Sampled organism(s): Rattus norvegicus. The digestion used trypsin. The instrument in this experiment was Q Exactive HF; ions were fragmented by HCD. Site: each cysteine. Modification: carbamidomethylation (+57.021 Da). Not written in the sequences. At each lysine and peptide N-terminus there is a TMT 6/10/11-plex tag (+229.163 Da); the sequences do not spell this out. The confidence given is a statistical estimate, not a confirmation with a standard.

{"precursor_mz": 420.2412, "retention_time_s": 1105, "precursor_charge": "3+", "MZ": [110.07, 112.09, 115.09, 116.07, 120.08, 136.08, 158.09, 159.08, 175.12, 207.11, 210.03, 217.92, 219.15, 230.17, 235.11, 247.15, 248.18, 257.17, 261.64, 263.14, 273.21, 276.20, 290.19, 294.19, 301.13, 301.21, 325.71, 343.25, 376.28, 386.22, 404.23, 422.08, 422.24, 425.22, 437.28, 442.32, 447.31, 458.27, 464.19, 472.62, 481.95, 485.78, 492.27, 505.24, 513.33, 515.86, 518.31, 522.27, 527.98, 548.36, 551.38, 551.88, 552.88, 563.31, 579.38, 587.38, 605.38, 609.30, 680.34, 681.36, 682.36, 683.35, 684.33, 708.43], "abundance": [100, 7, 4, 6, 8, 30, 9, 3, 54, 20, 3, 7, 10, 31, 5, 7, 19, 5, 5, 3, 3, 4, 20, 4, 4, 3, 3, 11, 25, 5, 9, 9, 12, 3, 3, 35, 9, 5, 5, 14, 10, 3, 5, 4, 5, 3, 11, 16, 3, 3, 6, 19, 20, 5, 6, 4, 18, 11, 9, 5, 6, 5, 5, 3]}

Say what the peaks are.
* 175.12 = y1 +R
* 425.22 = y3 +SY
* 522.27 = y4 +P
* 261.64 = y4++
* 609.30 = y5 +S
* 680.34 = y6 +A
* 343.25 = b1 +L
* 442.32 = b2 +V
* 579.38 = b3 +H
* 290.19 = b3++
* 325.71 = b4++ +A
* 158.09 = y1-NH3
* 505.24 = y4-NH3
* 159.08 = internal AS
* 110.07 = Imm-H
* 112.09 = Imm-R-NH3
* 136.08 = Imm-Y
* 230.17 = cleaved tag

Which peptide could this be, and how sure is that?
  LVHASPSYR (confident)

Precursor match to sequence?
Theoretical m/z 420.2417; mass error -1.2 ppm.

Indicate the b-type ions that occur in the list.
b1, b2, b3 and b4.

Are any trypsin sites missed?
Zero missed sites.

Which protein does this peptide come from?
HECT and RLD domain containing E3 ubiquitin protein ligase family member 1 (Herc1, A0A0G2JTT6), residues 1498 to 1506.